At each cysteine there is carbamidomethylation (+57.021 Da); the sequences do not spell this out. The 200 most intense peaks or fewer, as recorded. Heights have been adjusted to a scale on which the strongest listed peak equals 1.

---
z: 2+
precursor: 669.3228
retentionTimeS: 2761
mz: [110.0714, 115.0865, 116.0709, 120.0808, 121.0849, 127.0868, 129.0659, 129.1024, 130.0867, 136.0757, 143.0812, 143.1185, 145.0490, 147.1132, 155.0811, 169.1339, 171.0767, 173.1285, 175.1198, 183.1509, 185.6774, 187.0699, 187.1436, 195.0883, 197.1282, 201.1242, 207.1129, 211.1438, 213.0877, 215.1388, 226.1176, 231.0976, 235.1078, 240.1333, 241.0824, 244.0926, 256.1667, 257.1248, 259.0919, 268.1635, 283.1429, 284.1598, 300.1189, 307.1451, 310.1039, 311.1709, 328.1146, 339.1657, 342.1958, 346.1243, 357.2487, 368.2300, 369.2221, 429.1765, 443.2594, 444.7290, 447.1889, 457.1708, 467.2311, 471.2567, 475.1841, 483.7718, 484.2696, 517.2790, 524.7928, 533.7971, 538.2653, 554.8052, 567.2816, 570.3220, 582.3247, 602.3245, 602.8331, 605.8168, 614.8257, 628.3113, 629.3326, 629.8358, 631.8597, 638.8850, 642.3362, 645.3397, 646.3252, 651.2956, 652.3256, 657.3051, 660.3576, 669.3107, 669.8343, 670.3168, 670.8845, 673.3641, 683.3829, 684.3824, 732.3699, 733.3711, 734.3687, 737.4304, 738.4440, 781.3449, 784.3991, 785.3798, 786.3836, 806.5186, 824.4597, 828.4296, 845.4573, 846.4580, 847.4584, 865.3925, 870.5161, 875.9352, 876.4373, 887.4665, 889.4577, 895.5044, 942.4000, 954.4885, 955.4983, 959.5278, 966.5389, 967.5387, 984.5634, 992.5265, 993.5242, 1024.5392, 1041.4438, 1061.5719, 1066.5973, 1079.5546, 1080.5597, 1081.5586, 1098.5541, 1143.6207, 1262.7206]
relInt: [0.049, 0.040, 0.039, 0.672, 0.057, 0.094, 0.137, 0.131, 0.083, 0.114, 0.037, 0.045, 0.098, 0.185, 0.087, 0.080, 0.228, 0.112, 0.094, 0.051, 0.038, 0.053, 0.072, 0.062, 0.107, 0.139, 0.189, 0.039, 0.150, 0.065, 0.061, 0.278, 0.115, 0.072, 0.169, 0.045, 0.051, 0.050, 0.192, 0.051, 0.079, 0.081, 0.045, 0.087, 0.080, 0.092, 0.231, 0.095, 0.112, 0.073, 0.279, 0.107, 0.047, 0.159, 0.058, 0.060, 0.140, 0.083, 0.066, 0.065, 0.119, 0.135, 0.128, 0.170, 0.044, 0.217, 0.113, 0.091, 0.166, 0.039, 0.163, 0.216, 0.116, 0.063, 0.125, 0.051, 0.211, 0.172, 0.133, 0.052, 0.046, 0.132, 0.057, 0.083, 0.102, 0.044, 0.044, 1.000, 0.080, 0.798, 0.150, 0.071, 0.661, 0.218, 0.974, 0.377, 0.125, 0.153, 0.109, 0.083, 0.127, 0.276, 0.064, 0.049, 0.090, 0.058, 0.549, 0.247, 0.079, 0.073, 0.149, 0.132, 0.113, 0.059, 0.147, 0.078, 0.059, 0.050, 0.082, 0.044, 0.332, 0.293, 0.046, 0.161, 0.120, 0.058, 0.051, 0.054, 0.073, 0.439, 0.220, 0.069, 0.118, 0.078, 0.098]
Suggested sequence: EESFLSQCPIK [0.99]
Calculated mass: 1336.6333 Da
Precursor mass error: -1.7 ppm
Cleavages seen: 8 of 10
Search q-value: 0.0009
From protein: Ectonucleotide pyrophosphatase/phosphodiesterase family member 1 (Enpp1, Q924C3)
Location: 589-599
Organism: Rattus norvegicus
Observed mass: 1336.631 Da
Residues whose order the peaks leave open: P9-I10
Fragment annotation: {"147.1132": "y1", "357.2487": "y3", "517.2790": "y4", "645.3397": "y5", "732.3699": "y6", "845.4573": "y7", "992.5265": "y8", "1079.5546": "y9", "259.0919": "b2", "346.1243": "b3", "129.1024": "y1-H2O", "130.0867": "y1-NH3", "628.3113": "y5-NH3", "828.4296": "y7-NH3", "241.0824": "b2-H2O", "328.1146": "b3-H2O", "475.1841": "b4-H2O", "231.0976": "a2", "120.0808": "imm(F)", "121.0849": "imm(F) 13C", "733.3711": "y6 13C", "734.3687": "y6 13C2", "846.4580": "y7 13C", "847.4584": "y7 13C2", "993.5242": "y8 13C", "1080.5597": "y9 13C", "1081.5586": "y9 13C2"}

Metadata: This one is from Rattus norvegicus. The digest was prepared with trypsin. Fragmentation was carried out by HCD, with Orbitrap Fusion as the instrument.